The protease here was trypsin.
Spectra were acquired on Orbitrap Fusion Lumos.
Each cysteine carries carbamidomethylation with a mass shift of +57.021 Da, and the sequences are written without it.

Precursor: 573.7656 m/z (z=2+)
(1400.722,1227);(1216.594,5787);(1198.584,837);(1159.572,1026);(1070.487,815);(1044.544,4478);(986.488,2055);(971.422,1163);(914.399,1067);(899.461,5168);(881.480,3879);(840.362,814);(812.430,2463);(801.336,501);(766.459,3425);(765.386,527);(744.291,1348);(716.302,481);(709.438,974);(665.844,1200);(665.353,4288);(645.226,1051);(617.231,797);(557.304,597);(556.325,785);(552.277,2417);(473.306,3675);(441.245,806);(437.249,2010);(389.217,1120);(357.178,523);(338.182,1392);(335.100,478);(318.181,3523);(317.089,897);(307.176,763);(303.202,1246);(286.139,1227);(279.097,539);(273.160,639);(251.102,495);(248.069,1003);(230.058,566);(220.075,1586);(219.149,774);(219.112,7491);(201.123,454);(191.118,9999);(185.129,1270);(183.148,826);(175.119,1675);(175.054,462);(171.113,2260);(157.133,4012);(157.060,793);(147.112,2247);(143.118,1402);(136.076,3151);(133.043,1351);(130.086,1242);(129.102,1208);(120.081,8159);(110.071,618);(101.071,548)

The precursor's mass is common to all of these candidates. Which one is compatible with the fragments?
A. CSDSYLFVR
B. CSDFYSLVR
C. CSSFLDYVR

C, sequence CSSFLDYVR. Count the b and y ions that match: 4 for A, 4 for B and 9 for C.

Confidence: 0.98
Peak assignments:
- immonium F, 120.081
- y7, 899.461
- y5, 665.353
- immonium Y, 136.076
- y6, 812.430
- y4, 552.277
- y8, 986.488
- y3, 437.249
- y1, 175.119
- a2, 220.075
- a1, 133.043
- b2, 248.069
- b3-18, 317.089
- b2-18, 230.058
- b3, 335.100